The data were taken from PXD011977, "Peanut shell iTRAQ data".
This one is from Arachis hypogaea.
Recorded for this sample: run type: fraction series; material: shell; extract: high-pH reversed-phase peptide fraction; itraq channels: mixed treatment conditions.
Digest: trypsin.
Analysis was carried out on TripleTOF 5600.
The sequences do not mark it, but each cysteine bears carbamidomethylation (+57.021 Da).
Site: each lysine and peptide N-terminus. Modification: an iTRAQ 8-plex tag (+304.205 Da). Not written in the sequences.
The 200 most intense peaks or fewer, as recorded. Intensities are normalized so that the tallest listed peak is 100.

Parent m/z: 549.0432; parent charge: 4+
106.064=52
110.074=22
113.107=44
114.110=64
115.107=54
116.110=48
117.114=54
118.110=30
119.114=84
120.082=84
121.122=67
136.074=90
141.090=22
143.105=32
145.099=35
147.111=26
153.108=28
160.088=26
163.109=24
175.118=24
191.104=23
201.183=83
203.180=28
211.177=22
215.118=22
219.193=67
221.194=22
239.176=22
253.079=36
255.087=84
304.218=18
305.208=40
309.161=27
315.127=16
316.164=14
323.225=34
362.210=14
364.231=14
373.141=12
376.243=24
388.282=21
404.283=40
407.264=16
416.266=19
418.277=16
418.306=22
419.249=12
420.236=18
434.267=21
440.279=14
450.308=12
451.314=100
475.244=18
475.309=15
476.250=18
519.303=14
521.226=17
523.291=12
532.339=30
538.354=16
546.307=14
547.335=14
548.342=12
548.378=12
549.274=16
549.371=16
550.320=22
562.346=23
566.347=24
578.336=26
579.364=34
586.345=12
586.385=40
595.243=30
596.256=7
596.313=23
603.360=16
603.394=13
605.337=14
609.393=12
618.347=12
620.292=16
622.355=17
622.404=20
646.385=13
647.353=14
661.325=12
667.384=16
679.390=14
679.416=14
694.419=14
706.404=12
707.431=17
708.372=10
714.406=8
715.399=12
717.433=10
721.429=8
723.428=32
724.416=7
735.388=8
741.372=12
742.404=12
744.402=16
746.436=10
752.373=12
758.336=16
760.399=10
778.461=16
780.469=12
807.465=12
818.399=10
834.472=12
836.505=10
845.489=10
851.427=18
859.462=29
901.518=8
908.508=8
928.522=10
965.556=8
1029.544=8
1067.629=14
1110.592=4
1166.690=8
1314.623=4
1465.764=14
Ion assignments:
y1: 451.314
y2: 538.354
y3: 667.384
y4: 724.416
y5 2+: 419.249
y7 2+: 519.303
b1: 420.236
y4-H2O: 706.404
tag ion: 305.208
tag reporter: 113.107
tag reporter: 114.110
tag reporter: 115.107
tag reporter: 116.110
tag reporter: 117.114
tag reporter: 118.110
tag reporter: 119.114
tag reporter: 121.122
Best hit: DFMDVMISILGESK
Confidence: good
Alternatives: none close
Modifications: only the fixed ones
Theoretical neutral mass: 2192.1682 Da
Mass error: -11.2 ppm
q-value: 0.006
Observed mass: 2192.144 Da